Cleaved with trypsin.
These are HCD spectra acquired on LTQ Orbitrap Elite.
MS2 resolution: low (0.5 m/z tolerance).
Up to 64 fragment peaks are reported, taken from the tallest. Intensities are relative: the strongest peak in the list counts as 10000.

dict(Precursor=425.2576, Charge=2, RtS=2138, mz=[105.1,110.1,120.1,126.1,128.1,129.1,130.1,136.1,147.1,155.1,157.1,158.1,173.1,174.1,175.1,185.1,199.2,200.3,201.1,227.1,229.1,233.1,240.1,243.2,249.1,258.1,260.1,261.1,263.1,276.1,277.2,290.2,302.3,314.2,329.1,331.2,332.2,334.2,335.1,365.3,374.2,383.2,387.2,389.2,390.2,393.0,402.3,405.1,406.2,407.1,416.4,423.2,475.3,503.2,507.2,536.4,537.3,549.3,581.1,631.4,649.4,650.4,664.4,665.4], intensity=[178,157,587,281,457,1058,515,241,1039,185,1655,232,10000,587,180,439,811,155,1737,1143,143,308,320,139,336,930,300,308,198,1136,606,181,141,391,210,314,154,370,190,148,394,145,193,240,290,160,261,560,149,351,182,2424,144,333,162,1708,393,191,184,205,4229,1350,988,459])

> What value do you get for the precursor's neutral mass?
A neutral mass of 848.501 Da follows from (m/z − 1.00728) × 2.

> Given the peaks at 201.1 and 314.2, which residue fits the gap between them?
The gap is 113.1, which matches leucine or isoleucine (L/I), residue mass 113.1.

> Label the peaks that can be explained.
120.1 (imm. F), 129.1 (y1-H2O), 147.1 (y1), 173.1 (a2), 201.1 (b2), 258.1 (y2-H2O), 276.1 (y2), 314.2 (b3), 405.1 (y3-H2O), 423.2 (y3), 536.4 (y4), 537.3 (y4 isotope), 631.4 (y5-H2O), 649.4 (y5), 650.4 (y5 isotope)

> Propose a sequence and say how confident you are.
  SILLFEK (99%)